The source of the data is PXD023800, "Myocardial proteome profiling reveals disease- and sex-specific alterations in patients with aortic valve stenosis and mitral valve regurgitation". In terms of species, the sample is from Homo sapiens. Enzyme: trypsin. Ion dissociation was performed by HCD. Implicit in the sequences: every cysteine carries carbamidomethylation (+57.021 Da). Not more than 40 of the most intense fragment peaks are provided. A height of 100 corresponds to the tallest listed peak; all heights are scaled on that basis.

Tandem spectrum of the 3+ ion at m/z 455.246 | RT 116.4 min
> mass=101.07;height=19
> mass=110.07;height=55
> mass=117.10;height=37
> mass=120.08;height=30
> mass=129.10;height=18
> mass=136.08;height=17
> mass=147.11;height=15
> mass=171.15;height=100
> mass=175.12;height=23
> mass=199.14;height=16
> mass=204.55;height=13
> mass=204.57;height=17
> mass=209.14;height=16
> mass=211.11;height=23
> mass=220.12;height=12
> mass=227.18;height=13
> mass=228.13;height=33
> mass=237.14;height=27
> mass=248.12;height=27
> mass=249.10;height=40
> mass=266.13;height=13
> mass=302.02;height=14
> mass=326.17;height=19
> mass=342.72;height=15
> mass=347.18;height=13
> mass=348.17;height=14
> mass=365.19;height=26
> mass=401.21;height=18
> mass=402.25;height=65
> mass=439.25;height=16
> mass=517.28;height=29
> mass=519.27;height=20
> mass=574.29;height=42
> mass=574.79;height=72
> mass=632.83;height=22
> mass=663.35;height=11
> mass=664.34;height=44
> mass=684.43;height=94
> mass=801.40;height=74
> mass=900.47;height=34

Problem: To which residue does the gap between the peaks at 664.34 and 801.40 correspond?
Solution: The observed gap, 137.06, agrees with the residue mass of histidine (H), 137.06.

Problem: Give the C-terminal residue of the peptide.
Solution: Residue: arginine (R).

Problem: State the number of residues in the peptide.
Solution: The peptide has 12 residues.

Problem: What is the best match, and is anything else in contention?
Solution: VVQHVHFDGLGR
Match probability: 99%

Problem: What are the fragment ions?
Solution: y1 (175.12), y4 (402.25), y5 (517.28), y6 (664.34), y7 (801.40), y7^2+ (401.21), y8 (900.47), y9^2+ (519.27), y11^2+ (632.83), b2 (199.14), y10-H2O^2+ (574.29), y10-NH3^2+ (574.79), a2 (171.15), internal-HV-CO (209.14), internal-VQ (228.13), internal-HV (237.14), internal-QH (266.13), internal-VQH (365.19), immonium Q (101.07), immonium H (110.07), immonium F (120.08)